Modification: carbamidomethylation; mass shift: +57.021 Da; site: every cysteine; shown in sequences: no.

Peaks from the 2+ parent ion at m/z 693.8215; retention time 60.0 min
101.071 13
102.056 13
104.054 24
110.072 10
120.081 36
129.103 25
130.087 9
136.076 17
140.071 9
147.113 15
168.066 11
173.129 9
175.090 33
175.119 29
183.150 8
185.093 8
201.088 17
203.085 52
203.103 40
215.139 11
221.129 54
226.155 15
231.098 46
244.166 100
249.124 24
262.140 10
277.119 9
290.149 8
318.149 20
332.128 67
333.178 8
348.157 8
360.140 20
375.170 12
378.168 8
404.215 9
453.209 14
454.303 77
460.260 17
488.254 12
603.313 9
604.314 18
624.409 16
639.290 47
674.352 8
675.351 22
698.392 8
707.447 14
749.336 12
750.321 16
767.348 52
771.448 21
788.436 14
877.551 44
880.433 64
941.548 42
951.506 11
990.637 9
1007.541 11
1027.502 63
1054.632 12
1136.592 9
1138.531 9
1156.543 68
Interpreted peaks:
imm Q: 101.071
imm E: 102.056
imm F: 120.081
imm Y: 136.076
y1: 175.119
a2: 203.103
b2: 231.098
y2: 290.149
b3: 360.140
y5-H2O++: 375.170
y3: 453.209
y4: 639.290
y5-H2O: 749.336
y5-NH3: 750.321
y5: 767.348
y6: 880.433
y7: 1027.502
y8-H2O: 1138.531
y8: 1156.543
Ranking:
#1 TEEFLQWYDR	very high, 99%
Mods: none; Calculated mass: 1385.6252 Da; Mass error: +2.4 ppm; Intensity explained: 38%; Bond coverage: 8 of 9; Residues whose order the peaks leave open: T1-E2
Likely interfering peptide: MAEIGIM[Oxidation]GIPIPK (2+), giving y1 147.113, b2 203.085, y2 244.166, b3 332.128, y4 454.303, y6 624.409, y7 771.448, y9 941.548, y10 1054.632

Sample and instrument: Protease: trypsin. Instrument | Q Exactive.